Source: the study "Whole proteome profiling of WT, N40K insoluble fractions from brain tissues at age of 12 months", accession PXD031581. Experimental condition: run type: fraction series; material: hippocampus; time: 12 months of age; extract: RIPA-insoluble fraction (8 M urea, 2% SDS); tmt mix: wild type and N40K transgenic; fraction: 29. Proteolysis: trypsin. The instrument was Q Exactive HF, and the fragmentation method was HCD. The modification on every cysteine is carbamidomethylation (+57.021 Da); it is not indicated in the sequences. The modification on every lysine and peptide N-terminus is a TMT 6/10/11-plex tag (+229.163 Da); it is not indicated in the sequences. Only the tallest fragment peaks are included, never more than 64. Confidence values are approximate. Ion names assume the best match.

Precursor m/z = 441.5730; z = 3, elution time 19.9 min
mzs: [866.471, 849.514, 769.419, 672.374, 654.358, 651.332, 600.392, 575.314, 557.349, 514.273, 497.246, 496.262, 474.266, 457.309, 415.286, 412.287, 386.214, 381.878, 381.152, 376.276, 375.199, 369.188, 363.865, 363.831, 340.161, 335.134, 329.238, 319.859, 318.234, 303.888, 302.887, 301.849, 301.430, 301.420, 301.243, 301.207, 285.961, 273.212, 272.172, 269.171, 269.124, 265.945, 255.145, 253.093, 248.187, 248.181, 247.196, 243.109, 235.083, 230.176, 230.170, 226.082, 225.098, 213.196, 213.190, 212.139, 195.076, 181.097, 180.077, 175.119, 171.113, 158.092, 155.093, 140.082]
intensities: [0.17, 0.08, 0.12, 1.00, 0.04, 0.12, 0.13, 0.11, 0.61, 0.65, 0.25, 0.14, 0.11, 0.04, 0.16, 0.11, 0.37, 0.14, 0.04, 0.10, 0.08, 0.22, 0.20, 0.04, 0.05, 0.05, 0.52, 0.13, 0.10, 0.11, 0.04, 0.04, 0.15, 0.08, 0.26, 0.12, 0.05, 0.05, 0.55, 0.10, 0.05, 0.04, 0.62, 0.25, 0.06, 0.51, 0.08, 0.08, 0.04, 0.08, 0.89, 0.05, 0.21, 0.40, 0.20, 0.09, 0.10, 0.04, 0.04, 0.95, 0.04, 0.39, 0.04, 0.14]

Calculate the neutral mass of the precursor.
The m/z less the proton mass (1.00728), all multiplied by 3, is 1321.697 Da.

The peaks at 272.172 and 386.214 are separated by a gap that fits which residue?
The difference is 114.042, which corresponds to asparagine (N), residue mass 114.043.

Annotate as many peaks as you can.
{"175.119": "y1 +R", "272.172": "y2 +P", "386.214": "y3 +N", "514.273": "y4 +Q", "651.332": "y5 +H", "329.238": "b1 +V", "557.349": "b3 +LD", "672.374": "b4 +D", "158.092": "y1-NH3", "255.145": "y2-NH3", "369.188": "y3-NH3", "496.262": "y4-H2O", "497.246": "y4-NH3", "301.243": "a1", "225.098": "internal DH-CO", "243.109": "internal QN", "253.093": "internal DH", "340.161": "internal QNP", "381.152": "internal DHQ", "230.170": "whole tag"}

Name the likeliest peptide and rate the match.
VLDDHQNPR
ID confidence: 0.99